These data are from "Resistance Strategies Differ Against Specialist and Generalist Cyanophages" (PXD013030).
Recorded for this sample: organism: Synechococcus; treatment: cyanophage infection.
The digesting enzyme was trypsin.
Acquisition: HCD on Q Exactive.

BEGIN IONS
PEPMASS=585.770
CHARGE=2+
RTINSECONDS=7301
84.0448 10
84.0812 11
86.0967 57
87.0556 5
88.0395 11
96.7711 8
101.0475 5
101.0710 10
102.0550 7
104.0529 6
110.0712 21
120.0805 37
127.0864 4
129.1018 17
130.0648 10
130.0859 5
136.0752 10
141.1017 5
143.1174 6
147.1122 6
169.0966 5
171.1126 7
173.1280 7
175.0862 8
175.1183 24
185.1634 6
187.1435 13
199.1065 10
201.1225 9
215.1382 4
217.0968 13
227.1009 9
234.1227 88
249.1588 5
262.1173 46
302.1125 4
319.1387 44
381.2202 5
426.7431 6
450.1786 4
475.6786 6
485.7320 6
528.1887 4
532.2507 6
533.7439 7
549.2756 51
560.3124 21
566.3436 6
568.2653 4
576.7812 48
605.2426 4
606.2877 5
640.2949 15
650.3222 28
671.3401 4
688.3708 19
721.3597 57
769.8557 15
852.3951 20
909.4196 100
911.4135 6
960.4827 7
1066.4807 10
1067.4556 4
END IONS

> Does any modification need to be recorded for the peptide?
The answer is no.

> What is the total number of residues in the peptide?
It contains 11 residues.

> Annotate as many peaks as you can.
y1+ 175.1183 | y5+ 549.2756 | y6+ 650.3222 | y7+ 721.3597 | y8+ 852.3951 | y9+ 909.4196 | b2+ 262.1173 | b3+ 319.1387 | b4+ 450.1786 | y5-NH3+ 532.2507 | b3-NH3+ 302.1125 | a1+ 87.0556 | a2+ 234.1227 | internal TP-CO 171.1126 | internal TP 199.1065 | immonium M 104.0529 | immonium F 120.0805 | immonium Y 136.0752

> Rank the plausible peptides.
NFGMATPGGYR
Conf.: very strong, 99%

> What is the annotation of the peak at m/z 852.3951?
The ion y8+ accounts for m/z 852.3951: the last 8 residues (MATPGGYR), charge 1+.

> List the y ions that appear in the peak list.
y1, y5, y6, y7, y8 and y9.